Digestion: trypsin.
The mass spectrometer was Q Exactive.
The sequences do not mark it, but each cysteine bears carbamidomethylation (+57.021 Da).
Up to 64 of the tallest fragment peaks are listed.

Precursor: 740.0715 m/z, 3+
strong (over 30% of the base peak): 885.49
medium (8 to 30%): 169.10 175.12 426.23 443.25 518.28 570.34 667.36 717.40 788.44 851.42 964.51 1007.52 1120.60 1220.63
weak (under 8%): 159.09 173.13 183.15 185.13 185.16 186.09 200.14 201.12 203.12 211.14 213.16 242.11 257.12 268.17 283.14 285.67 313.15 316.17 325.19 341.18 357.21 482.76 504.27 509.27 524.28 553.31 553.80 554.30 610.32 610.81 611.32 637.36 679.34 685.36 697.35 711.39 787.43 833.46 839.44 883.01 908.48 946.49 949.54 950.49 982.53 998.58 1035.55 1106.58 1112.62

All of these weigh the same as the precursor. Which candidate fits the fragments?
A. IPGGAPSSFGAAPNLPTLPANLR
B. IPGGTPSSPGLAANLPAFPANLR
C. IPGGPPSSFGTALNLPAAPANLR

Final answer: B, IPGGTPSSPGLAANLPAFPANLR.

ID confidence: 95%
Fragment ions: {"175.12": "y1", "570.34": "y5", "285.67": "y5^2+", "717.40": "y6", "788.44": "y7", "885.49": "y8", "443.25": "y8^2+", "998.58": "y9", "1112.62": "y10", "211.14": "b2", "268.17": "b3", "325.19": "b4", "426.23": "b5", "610.32": "b7", "697.35": "b8", "851.42": "b10", "964.51": "b11", "1035.55": "b12", "1106.58": "b13", "1220.63": "b14", "553.31": "y5-17", "679.34": "b8-18", "183.15": "a2", "169.10": "internal-PA", "185.13": "internal-LA", "186.09": "internal-AN", "242.11": "internal-SPG", "257.12": "internal-AAN", "283.14": "internal-PAN", "313.15": "internal-PGGT", "316.17": "internal-PAF", "524.28": "internal-PGLAAN"}
Apparently also in the isolation window: GTTVLGYLEEIQR, 2+, precursor 739.90. Ions: y6 787.43, y7 950.49, y8 1007.52, y9 1120.60